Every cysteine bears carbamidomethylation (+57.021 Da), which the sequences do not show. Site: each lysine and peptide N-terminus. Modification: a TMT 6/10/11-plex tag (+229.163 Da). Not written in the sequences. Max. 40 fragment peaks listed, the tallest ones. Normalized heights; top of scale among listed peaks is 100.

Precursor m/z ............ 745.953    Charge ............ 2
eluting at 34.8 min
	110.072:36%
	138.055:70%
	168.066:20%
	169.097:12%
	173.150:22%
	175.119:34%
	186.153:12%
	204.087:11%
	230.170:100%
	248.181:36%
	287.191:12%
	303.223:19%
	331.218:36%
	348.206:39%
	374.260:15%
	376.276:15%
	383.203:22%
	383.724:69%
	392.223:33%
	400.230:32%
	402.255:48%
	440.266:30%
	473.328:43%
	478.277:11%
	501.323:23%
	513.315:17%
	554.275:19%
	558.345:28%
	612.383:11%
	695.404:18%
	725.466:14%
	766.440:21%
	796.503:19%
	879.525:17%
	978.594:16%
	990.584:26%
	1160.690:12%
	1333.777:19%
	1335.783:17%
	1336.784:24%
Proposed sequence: TAVGHALVLPAGR, almost certain, 99%
Mods: only the fixed ones; Formula: C64[13C]4H116N19[15N]O17; Calculated mass: 1489.8932 Da; Matched intensity: 67%; Bonds covered: 10 of 12; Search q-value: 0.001; From protein: Collagen alpha-3(VI) chain (COL6A3, P12111); Position in protein: 2560-2572; Termini: one end was not made by the enzyme; Order not shown by the fragments: P10-G12
Ion assignments: imm. H 110.072, internal PA 169.097, y1 175.119, cleaved tag 230.170, a1 303.223, b1 331.218, a2 374.260, y4-NH3 383.203, b6++ 383.724, y4 400.230, b2 402.255, b7++ 440.266, a3 473.328, b3 501.323, y5 513.315, b4 558.345, y6 612.383, b5 695.404, y7 725.466, b6 766.440, y8 796.503, b7 879.525, b8 978.594, y10 990.584, y12 1160.690

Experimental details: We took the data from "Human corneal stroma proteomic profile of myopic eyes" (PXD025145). Sample organism: Homo sapiens. Cross-sectional case-control study comparing the corneal stroma proteome of eyes with low versus high myopia, using lenticules removed during small incision lenticule extraction surgery. Nine eyes per group were pooled into three mixtures per group, labelled with TMT and analysed together in one multiplex split into fractions; key proteins were validated by PRM. The sample: run type: fraction series; material: corneal stroma tissue (surgical lenticule); clinical group: myopia; tmt channels: low myopia (3 pools) and high myopia (3 pools); fraction: fraction 14. The protease here was trypsin. Fragment spectra were generated by HCD and measured on Q Exactive.